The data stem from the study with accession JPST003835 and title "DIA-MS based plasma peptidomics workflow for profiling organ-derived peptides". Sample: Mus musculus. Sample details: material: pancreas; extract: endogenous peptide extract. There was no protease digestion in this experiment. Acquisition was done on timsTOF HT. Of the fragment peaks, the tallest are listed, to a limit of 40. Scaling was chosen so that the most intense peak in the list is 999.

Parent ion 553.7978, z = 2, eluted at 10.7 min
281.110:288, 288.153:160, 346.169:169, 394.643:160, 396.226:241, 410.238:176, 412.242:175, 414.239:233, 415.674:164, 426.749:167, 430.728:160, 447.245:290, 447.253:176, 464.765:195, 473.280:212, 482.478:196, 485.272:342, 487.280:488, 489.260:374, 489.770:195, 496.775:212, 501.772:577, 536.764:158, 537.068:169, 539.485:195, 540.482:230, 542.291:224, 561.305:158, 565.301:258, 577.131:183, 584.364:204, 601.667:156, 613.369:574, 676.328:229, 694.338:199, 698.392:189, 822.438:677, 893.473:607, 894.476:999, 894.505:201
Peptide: NVAKEGVKFD
Chance of being right: 99%
Not ruled out: none
Modifications: none | Calculated mass: 1105.5768 Da | Precursor mass error: +3.9 ppm | Explained intensity: 36% | Cleavages seen: 8 of 9 | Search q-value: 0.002 | Source protein: Endoplasmin (Hsp90b1, P08113) | Taxon: Mus musculus | Residues the ladder does not order: G6-V7
Assignments: 822.438 = y7, 893.473 = y8, 487.280 = b9++, 447.245 = y8++, 281.110 = y2, 565.301 = y5, 396.226 = b4-NH3, 676.328 = y6-H2O, 542.291 = b5, 496.775 = y9++, 694.338 = y6, 698.392 = b7